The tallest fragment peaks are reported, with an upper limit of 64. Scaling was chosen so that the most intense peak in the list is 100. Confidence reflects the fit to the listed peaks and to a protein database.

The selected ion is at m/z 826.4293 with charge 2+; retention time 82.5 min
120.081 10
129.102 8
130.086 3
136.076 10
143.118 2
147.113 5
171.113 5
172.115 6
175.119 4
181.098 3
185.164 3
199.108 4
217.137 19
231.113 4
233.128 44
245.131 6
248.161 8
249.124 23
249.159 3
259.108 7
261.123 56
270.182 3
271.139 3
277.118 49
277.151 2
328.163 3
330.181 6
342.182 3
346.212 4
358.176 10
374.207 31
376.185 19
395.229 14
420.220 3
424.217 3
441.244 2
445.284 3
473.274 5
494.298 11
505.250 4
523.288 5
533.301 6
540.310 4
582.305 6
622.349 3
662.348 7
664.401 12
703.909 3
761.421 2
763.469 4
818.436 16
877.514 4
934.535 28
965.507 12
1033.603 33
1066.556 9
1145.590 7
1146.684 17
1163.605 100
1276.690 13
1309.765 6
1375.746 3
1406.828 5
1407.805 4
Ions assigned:
175.119,y(1) +R
420.220,y(4) +STG
533.301,y(5) +I
662.348,y(6) +E
761.421,y(7) +V
818.436,y(8) +G
965.507,y(9) +F
1066.556,y(10) +T
1163.605,y(11) +P
582.305,y(11)²⁺
1276.690,y(12) +L
1375.746,y(13) +V
277.118,b(2) +EF
376.185,b(3) +V
1145.590,y(11)-H2O
259.108,b(2)-H2O
358.176,b(3)-H2O
249.124,a(2)
171.113,internal PT-CO
181.098,internal PT-H2O
199.108,internal PT
120.081,imm. F
Best hit: EFVLPTFGVEISTGR (good, 90%)
Modified residues: none
Chemical formula: C76H118N18O23
Intensity explained: 44%
Cleavages seen: 11 of 14
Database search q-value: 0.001
Neutral mass: 1650.844 Da
Order taken from the database: E1-F2, S12-G14

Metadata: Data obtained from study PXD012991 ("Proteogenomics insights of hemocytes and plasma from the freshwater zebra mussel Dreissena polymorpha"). The sample was obtained from Dreissena polymorpha. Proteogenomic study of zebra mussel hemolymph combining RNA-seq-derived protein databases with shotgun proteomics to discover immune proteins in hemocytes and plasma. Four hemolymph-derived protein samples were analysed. Digested with trypsin. Mass spectrometer used: Q Exactive.